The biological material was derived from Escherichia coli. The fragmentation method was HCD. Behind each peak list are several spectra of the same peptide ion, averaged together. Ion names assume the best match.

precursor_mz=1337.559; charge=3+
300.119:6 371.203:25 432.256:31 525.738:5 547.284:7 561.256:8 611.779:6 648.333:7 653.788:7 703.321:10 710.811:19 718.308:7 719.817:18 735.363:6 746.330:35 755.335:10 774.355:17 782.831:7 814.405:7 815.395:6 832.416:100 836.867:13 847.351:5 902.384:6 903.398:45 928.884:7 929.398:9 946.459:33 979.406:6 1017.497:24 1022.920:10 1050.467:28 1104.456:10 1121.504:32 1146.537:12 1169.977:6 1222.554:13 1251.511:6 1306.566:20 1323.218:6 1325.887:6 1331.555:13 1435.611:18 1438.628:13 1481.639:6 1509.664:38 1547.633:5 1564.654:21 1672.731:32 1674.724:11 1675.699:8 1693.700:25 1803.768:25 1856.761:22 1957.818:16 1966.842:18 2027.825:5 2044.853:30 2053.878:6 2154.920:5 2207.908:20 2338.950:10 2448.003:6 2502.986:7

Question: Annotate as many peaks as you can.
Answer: 432.256 (y(3)) | 547.284 (y(4)) | 648.333 (y(5)) | 735.363 (y(6)) | 832.416 (y(7)) | 946.459 (y(8)) | 1017.497 (y(9)) | 1146.537 (y(10)) | 1306.566 (y(11)) | 653.788 (y(11)^2) | 1435.611 (y(12)) | 718.308 (y(12)^2) | 1564.654 (y(13)) | 782.831 (y(13)^2) | 1693.700 (y(14)) | 847.351 (y(14)^2) | 1856.761 (y(15)) | 928.884 (y(15)^2) | 1957.818 (y(16)) | 979.406 (y(16)^2) | 2044.853 (y(17)) | 1022.920 (y(17)^2) | 2207.908 (y(18)) | 1104.456 (y(18)^2) | 2338.950 (y(19)) | 1169.977 (y(19)^2) | 1251.511 (y(20)^2) | 371.203 (b(3)) | 703.321 (b(6)) | 774.355 (b(7)) | 903.398 (b(8)) | 1050.467 (b(9)) | 525.738 (b(9)^2) | 1121.504 (b(10)) | 561.256 (b(10)^2) | 1222.554 (b(11)) | 611.779 (b(11)^2) | 1438.628 (b(13)) | 719.817 (b(13)^2) | 1509.664 (b(14)) | 755.335 (b(14)^2) | 1672.731 (b(15)) | 836.867 (b(15)^2) | 1803.768 (b(16)) | 902.384 (b(16)^2) | 1966.842 (b(17)) | 2053.878 (b(18)) | 2154.920 (b(19)) | 814.405 (y(7)-H2O) | 815.395 (y(7)-NH3) | 1547.633 (y(13)-NH3) | 1675.699 (y(14)-H2O) | 2027.825 (y(17)-NH3) | 710.811 (b(13)-H2O^2) | 746.330 (b(14)-H2O^2) | 1331.555 (precursor-H2O^3) | 929.398 (y(15)^2 isotope)

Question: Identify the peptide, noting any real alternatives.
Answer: RVDTC[+57.0215]AAEFATDTAYMYSTYEEEC[+57.0215]EANPSTDREK, probability 99%